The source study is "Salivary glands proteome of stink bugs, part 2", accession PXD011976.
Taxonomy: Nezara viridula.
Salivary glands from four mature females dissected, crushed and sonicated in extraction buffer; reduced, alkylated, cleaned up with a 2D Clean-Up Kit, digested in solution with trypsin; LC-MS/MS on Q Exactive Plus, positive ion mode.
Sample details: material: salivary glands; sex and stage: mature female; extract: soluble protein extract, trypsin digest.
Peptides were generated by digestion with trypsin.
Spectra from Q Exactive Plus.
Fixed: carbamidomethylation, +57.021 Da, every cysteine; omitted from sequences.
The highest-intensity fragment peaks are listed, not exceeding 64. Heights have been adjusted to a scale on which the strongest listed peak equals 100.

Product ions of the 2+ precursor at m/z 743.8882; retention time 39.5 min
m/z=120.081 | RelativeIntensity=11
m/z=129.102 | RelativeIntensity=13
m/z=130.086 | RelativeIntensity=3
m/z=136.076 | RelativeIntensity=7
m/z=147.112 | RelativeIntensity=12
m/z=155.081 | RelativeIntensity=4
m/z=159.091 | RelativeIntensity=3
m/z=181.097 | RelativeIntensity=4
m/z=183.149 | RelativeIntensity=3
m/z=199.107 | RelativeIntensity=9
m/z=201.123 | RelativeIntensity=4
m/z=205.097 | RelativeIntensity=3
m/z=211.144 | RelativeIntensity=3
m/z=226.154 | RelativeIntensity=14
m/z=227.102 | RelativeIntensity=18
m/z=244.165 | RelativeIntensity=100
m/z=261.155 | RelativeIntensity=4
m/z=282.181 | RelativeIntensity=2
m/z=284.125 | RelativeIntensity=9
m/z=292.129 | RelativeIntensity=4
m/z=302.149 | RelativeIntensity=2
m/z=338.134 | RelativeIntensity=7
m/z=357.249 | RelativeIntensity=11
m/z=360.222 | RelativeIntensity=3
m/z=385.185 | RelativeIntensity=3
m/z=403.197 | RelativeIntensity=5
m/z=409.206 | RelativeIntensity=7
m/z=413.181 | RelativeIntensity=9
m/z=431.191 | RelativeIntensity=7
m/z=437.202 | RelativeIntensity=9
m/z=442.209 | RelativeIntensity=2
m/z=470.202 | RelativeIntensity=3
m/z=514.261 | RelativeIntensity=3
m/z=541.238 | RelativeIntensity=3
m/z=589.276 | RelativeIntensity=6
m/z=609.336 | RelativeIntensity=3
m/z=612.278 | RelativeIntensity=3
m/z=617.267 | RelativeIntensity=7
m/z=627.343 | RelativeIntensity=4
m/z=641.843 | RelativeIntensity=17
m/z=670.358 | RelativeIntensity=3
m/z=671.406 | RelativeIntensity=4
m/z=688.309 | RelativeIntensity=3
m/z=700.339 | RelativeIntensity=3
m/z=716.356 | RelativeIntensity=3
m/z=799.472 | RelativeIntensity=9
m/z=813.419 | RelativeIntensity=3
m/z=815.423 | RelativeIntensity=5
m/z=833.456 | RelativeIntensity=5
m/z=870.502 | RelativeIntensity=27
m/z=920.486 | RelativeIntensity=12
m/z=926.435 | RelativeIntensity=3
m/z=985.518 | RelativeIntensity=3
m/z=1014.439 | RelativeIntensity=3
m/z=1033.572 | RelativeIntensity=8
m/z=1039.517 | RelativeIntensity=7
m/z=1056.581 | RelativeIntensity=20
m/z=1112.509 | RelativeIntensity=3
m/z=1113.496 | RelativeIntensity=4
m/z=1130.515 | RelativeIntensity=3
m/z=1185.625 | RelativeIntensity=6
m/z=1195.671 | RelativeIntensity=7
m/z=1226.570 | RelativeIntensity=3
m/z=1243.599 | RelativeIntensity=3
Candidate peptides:
- FGPEWAQNTVIPK: 99%
Chemical formula: C70H103N17O19; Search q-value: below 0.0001; Source protein: Protein phosphatase PP2A regulatory subunit A (NEZAVI_LOCUS15418, A0A9P0HTL4)
Marked peaks: 244.17 y2; 870.50 y8; 1056.58 y9; 227.10 internal PE; 641.84 y11^2; 226.15 y2-18; 129.10 y1-18; 147.11 y1; 357.25 y3; 120.08 imm(F); 199.11 internal PE-28; 413.18 b4-18; 799.47 y7; 284.13 internal GPE; 431.19 b4; 617.27 b5; 589.28 a5; 1185.63 y10; 403.20 a4; 155.08 internal GP; 1113.50 b10-17; 671.41 y6; 201.12 internal TV; 1130.52 b10; 688.31 b6; 1112.51 b10-18; 470.20 internal GPEW; 211.14 internal IP; 205.10 b2; 612.28 internal PEWAQ; 1226.57 b11-17; 159.09 imm(W); 1014.44 b9-17; 130.09 y1-17; 183.15 internal IP-28; 1243.60 b11; 670.36 y12^2; 302.15 b3